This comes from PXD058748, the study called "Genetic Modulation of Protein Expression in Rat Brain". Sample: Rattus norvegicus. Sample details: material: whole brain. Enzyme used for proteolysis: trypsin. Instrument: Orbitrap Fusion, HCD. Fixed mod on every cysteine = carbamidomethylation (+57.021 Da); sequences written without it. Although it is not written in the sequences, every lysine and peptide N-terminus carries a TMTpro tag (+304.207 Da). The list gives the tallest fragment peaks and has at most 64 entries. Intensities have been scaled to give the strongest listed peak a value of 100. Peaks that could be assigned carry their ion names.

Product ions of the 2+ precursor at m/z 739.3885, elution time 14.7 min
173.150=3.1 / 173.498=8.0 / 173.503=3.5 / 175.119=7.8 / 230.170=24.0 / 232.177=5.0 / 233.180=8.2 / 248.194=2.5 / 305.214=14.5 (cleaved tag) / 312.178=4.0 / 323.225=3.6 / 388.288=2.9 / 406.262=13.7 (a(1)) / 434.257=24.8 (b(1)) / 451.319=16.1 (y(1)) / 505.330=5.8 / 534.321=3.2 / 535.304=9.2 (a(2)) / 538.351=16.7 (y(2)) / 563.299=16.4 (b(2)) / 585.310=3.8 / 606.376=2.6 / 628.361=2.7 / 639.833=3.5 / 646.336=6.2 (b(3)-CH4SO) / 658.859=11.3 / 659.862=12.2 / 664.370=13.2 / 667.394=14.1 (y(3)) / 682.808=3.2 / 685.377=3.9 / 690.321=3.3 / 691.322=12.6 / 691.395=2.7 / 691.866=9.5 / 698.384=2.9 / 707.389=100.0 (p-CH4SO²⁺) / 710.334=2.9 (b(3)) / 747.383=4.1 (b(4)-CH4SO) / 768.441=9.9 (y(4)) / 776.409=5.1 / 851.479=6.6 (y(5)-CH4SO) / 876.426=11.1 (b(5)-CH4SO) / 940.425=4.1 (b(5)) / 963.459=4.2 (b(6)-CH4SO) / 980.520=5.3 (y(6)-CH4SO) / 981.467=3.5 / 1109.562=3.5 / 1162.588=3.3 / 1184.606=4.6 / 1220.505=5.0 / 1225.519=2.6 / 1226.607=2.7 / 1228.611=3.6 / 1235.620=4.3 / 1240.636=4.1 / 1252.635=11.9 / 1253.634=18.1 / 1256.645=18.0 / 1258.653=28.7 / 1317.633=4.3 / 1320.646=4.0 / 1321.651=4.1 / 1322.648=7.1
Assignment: EEM[+15.9949]TESK (0.99)
Modifications: oxidation on M3
Formula: C49[13C]14H106N10[15N]4O23S
Mass error: -0.2 ppm
Cleavages seen: 6 of 6
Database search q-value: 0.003
Measured neutral mass: 1476.762 Da
Order not fixed by the main ion series: none